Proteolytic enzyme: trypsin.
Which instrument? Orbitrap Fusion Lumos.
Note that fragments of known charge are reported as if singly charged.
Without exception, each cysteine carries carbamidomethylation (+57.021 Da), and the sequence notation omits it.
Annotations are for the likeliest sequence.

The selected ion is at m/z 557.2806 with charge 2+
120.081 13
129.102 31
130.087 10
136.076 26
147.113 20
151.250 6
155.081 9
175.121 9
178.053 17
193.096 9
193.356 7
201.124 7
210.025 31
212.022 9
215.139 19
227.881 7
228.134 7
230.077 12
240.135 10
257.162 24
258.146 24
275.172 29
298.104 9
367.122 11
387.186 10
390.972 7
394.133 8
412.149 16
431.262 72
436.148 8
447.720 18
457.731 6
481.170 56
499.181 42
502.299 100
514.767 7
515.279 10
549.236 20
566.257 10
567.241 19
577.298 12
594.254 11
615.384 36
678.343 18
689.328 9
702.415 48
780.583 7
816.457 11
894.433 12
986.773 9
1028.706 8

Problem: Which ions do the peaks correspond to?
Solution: 147.11 y_1 +K | 275.17 y_2 +Q | 431.26 y_4 +GV | 502.30 y_5 +A | 615.38 y_6 +L | 702.42 y_7 +S | 816.46 y_8 +N | 298.10 b_3 +[-17.0265]-QAD | 412.15 b_4 +N | 499.18 b_5 +S | 129.10 y_1-H2O | 130.09 y_1-NH3 | 257.16 y_2-H2O | 258.15 y_2-NH3 | 457.73 y_9-NH3^2 | 394.13 b_4-H2O | 481.17 b_5-H2O | 594.25 b_6-H2O | 155.08 a_2 | 201.12 int. SL | 228.13 int. VQ | 230.08 int. DN

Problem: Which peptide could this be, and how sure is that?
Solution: [-17.0265]-QADNSLAGVQK
Estimated probability: 99%
Not ruled out: none close

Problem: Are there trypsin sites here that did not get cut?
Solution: No.

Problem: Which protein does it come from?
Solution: Alpha-actinin, sarcomeric (Actn, P18091), residues 333 to 343.